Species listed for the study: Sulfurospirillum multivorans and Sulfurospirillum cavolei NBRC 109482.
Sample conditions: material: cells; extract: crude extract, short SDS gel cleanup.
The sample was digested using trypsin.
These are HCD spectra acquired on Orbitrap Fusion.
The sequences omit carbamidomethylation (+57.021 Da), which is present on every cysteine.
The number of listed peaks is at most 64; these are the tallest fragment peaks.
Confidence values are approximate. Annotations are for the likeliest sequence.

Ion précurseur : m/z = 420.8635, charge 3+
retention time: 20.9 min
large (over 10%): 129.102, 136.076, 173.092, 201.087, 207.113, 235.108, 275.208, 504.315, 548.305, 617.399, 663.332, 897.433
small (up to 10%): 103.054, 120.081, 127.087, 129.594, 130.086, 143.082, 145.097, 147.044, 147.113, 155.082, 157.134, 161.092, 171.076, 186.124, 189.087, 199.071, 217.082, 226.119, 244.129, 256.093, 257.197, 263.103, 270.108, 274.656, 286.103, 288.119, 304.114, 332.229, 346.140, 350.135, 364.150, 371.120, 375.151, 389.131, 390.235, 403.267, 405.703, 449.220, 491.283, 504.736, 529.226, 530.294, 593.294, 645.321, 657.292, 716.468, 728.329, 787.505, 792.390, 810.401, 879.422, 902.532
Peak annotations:
* 120.081 = imm. F
* 129.102 = y1-H2O
* 129.594 = y2-NH3 2+
* 130.086 = y1-NH3
* 136.076 = imm. Y
* 147.113 = y1
* 189.087 = int. ES-CO
* 199.071 = int. ES-H2O
* 201.087 = int. AE
* 207.113 = a2
* 217.082 = int. ES
* 235.108 = b2
* 244.129 = int. DK
* 257.197 = y2-H2O
* 263.103 = int. FD
* 270.108 = int. AES-H2O
* 274.656 = y5 2+
* 275.208 = y2
* 288.119 = int. AES
* 346.140 = b3-H2O
* 350.135 = int. SFD
* 364.150 = b3
* 389.131 = int. DGTD
* 390.235 = y3
* 405.703 = y7 2+
* 449.220 = y8 2+
* 491.283 = y4
* 504.736 = y9-H2O 2+
* 530.294 = y5-H2O
* 548.305 = y5
* 645.321 = y6-H2O
* 663.332 = y6
* 792.390 = y7-H2O
* 810.401 = y7
* 879.422 = y8-H2O
* 897.433 = y8
Best hit: YAESFDGTDKK, 0.99
Mods: none | Formula: C55H81N13O21 | Calculated monoisotopic mass: 1259.5670 Da | Precursor error: +1.3 ppm | Bonds covered: 9 of 10 | Protein: Type IIs restriction endonuclease (SMUL_3136, A0AA86AR79) | Organism: Sulfurospirillum multivorans | Residues the ladder does not order: Y1-A2
Further peaks fit a co-eluting peptide: ATSTDAVLTAGKK [z=3] - b2 173.092, y3 332.229, y4 403.267, y5 504.315, y6 617.399, y7 716.468, y8 787.505, y9 902.532